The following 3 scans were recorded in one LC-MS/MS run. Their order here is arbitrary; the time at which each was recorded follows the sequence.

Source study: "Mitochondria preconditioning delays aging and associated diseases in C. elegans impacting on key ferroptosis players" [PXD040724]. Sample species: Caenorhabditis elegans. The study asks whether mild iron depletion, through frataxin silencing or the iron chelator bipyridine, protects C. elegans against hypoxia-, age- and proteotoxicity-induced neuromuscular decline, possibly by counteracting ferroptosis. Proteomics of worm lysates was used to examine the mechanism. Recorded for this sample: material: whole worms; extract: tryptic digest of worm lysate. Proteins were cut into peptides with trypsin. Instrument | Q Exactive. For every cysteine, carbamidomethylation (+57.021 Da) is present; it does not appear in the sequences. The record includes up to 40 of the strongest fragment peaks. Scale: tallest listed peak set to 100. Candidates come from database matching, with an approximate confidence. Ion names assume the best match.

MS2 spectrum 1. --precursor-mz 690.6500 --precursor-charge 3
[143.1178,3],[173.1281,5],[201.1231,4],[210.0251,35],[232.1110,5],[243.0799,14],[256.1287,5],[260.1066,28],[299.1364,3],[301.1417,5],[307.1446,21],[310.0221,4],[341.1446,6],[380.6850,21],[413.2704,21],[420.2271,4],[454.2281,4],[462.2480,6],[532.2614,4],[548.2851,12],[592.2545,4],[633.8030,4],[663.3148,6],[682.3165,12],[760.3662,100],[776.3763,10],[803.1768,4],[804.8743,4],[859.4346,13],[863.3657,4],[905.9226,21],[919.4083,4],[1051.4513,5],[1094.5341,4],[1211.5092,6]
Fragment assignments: 232.1110 [a2]; 260.1066 [b2]; 307.1446 [y2]; 341.1446 [internal-PDQ]; 380.6850 [y6++]; 420.2271 [y3]; 454.2281 [internal-PDQL]; 548.2851 [y4]; 663.3148 [y5]; 760.3662 [y6]; 776.3763 [y13++]; 859.4346 [y7]; 863.3657 [b8]; 905.9226 [y16++]; 1211.5092 [b11]
Leading candidate: VCSN(+0.98)GKSENSFVPDQLCK
Match probability: 95%
Retention time: 67.7 min

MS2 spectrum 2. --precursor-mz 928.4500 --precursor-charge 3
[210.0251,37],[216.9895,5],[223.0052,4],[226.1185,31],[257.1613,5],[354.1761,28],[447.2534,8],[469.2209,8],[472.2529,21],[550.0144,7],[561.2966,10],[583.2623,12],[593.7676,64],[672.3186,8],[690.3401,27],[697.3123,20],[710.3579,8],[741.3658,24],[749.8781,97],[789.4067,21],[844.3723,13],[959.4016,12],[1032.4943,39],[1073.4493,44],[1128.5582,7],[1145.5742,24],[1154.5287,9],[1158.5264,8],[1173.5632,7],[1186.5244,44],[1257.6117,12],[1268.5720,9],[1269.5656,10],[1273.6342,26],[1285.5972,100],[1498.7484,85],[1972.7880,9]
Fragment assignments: 226.1185 [internal-PQ]; 257.1613 [y2-H2O]; 354.1761 [internal-PQQ]; 447.2534 [y4]; 469.2209 [b4]; 561.2966 [y5]; 583.2623 [b5]; 593.7676 [b10++]; 690.3401 [y6]; 697.3123 [b6]; 741.3658 [y13-NH3++]; 749.8781 [y13++]; 789.4067 [y7]; 844.3723 [b7]; 959.4016 [b8]; 1032.4943 [y9]; 1073.4493 [b9]; 1128.5582 [y10-NH3]; 1145.5742 [y10]; 1158.5264 [a10]; 1186.5244 [b10]; 1268.5720 [b11-NH3]; 1269.5656 [b11-NH3 M+1]; 1273.6342 [y11]; 1285.5972 [b11]; 1498.7484 [y13]
Leading candidate: HSMLNNFN(+0.98)NIVPQQLNEVENTAQK
Match probability: 95%
Retention time: 116.8 min

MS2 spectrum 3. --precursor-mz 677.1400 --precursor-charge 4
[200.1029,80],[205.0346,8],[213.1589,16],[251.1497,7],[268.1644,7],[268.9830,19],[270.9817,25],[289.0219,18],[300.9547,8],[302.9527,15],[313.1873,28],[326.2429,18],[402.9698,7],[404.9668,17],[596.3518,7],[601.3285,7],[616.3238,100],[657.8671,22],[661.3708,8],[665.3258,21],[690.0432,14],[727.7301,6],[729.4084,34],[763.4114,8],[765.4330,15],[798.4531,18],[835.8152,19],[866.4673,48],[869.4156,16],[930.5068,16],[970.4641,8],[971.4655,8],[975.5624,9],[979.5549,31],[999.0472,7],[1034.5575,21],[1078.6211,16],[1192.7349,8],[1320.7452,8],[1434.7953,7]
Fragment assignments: 200.1029 [b2]; 213.1589 [internal-LV]; 251.1497 [internal-LH]; 313.1873 [b3]; 326.2429 [internal-LVL]; 596.3518 [y10++]; 616.3238 [y5]; 690.0432 [y18+++]; 727.7301 [y19+++]; 729.4084 [y6]; 765.4330 [y20+++]; 798.4531 [y21+++]; 866.4673 [y7]; 930.5068 [y16++]; 979.5549 [y8]; 999.0472 [y17++]; 1034.5575 [y18++]; 1078.6211 [y9]; 1320.7452 [y11]
Leading candidate: AQLVLIAHDVN(+0.98)PLEIVLHLPALCR
Match probability: 85%
Retention time: 181.5 min